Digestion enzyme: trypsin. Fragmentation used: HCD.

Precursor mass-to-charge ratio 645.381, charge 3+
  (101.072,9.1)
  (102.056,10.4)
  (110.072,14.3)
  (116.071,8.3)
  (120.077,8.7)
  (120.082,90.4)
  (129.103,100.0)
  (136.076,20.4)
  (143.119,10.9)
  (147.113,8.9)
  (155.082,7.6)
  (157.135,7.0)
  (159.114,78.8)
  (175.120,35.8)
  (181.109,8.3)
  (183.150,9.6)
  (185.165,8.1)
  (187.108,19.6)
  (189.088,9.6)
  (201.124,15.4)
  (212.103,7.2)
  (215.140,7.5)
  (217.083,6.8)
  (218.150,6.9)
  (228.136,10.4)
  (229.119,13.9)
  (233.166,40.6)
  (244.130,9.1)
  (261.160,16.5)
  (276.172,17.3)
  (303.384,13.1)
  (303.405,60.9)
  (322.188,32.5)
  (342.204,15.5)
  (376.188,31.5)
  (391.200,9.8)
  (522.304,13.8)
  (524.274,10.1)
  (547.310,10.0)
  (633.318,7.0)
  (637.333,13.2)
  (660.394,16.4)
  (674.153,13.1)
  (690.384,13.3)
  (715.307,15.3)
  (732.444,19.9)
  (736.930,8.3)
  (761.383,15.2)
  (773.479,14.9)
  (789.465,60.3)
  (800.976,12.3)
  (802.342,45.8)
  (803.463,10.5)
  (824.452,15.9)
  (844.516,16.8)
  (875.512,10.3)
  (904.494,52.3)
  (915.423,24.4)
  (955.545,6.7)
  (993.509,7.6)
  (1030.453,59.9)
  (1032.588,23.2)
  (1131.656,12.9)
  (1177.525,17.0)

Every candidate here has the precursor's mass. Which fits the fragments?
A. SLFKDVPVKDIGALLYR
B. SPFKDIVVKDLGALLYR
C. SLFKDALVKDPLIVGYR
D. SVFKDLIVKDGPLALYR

Candidate D: SVFKDLIVKDGPLALYR. Count of matched b and y ions: 3 for A, 2 for B, 2 for C and 12 for D.

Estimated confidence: 99%
Peak identities:
ion	m/z
immonium F	120.082
a_2	159.114
y_7	789.465
y_8	904.494
y_1	175.120
y_9	1032.588
immonium Y	136.076
y_6	732.444
b_2	187.108
DLI internal	342.204
y_4	522.304
b_6	690.384
y_10	1131.656
y_14++	800.976
b_7	803.463
FKD internal	391.200
y_13++	736.930